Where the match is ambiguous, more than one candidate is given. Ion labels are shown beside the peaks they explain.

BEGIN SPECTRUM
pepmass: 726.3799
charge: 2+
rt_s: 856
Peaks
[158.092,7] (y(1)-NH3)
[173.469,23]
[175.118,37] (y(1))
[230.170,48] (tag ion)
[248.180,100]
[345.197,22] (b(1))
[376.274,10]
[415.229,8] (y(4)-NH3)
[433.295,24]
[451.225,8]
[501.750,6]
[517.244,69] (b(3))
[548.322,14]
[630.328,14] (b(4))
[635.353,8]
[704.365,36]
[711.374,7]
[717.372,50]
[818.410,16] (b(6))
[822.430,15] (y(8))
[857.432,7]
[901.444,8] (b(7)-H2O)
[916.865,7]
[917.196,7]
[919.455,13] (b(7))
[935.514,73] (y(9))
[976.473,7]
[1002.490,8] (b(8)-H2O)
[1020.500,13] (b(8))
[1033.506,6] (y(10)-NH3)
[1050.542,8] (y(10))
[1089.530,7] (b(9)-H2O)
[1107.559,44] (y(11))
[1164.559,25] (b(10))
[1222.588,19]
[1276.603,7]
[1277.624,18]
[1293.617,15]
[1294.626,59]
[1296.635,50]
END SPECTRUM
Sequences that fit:
#1 [+229.1629]-DGDLSTTTSGLR [confident, 99%]
Chemical formula: C56[13C]4H103N16[15N]O24; Source protein: Putative integral membrane protein (CTHT_0004140, G0RZT7); Position in protein: 277-288; Measured neutral mass: 1450.745 Da; Stretches of unproven order: S5-T6, S9-G10

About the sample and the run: Source organism: Thermochaetoides thermophila. Experimental condition: strain: CGMCC 3.17990; material: mycelium; medium: CCM medium; time: 3 days growth; temperature: 30, 50 and 55 °C mixed in one TMT set; fraction: 8. The digest was prepared with trypsin. Fragmentation by HCD; spectra measured on Q Exactive Plus.